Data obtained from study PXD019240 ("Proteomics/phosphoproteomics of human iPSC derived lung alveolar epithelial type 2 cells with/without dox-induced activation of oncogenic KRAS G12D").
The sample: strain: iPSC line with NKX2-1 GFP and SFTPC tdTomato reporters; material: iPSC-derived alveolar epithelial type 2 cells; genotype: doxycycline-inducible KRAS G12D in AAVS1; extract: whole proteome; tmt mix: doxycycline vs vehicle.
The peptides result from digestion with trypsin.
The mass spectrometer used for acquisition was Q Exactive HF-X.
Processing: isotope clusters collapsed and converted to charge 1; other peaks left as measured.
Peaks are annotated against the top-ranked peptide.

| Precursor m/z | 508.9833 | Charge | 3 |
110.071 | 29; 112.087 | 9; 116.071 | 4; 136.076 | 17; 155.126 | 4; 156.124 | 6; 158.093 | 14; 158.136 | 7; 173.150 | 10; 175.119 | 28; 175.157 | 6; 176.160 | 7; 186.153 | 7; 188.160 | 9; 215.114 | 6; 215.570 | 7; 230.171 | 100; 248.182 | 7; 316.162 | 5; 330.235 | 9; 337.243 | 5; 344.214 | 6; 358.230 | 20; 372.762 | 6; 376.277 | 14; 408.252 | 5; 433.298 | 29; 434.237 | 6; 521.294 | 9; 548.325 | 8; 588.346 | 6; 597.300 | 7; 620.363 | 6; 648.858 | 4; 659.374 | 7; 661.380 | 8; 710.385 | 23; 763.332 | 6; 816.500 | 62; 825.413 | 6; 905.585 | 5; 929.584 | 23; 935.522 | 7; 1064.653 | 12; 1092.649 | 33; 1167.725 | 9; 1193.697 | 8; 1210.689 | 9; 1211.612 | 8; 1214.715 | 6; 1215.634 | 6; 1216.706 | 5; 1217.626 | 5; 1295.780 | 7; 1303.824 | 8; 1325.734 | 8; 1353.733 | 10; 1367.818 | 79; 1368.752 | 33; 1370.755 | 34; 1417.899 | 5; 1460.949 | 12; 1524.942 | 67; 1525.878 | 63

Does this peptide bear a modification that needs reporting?
Yes: a TMT 6/10/11-plex tag on the N-terminus, a TMT 6/10/11-plex tag on K4 and a TMT 6/10/11-plex tag on K7.

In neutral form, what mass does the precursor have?
Computed: 1523.928 Da. Method: (m/z − 1.00728) × 3.

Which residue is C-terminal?
K, lysine.

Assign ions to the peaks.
{"imm. Y": 136.076, "whole tag": 230.171, "a1": 330.235, "b1": 358.230, "y1": 376.277, "y2": 433.298, "b2": 521.294, "y3": 548.325, "b3": 620.363, "y4": 905.585, "a5": 1064.653, "b5": 1092.649, "y6": 1167.725, "p": 1524.942}

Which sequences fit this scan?
(tmt)-QYVK(tmt)DGK(tmt)
Assignment confidence: 99%

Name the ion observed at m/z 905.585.
m/z 905.585 is labelled y4, which refers to the last 4 residues (KDGK), charge 1+.

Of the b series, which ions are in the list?
b1, b2, b3 and b5.

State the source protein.
Inorganic pyrophosphatase 2, mitochondrial (PPA2, Q9H2U2), residues 119 to 125.

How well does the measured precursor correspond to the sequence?
Compared with the calculated m/z (508.9833), the error amounts to 0.0 ppm.